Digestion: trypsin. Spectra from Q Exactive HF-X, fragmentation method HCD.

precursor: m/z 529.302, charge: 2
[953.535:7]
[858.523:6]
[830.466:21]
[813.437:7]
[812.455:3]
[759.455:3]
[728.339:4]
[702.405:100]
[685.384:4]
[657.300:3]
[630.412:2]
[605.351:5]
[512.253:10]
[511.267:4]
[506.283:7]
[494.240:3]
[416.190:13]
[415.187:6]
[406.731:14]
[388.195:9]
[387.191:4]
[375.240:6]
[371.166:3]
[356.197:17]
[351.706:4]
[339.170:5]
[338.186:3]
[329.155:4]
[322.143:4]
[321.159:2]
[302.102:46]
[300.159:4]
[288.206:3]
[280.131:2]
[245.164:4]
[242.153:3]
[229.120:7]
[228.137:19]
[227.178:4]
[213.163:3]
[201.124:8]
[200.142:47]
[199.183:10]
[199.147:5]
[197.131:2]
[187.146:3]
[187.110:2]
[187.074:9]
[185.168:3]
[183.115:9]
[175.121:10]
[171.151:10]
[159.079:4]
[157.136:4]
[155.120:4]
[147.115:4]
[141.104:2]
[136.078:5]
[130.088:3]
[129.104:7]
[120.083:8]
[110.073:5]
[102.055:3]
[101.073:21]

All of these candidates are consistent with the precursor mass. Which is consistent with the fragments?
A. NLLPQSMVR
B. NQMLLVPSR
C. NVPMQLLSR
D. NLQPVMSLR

Choice D, NLQPVMSLR.

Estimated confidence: 99%
Ions assigned:
Imm-Q	101.073
y1	175.121
internal SL-H2O	183.115
internal PV	197.131
a2	200.142
internal SL	201.124
b2	228.137
internal LQ	242.153
y2	288.206
b3-H2O	338.186
b3-NH3	339.170
y6++	351.706
b3	356.197
y3	375.240
y7-H2O++	406.731
y4	506.283
y5	605.351
y6-NH3	685.384
y6	702.405
y7-H2O	812.455
y7-NH3	813.437
y7	830.466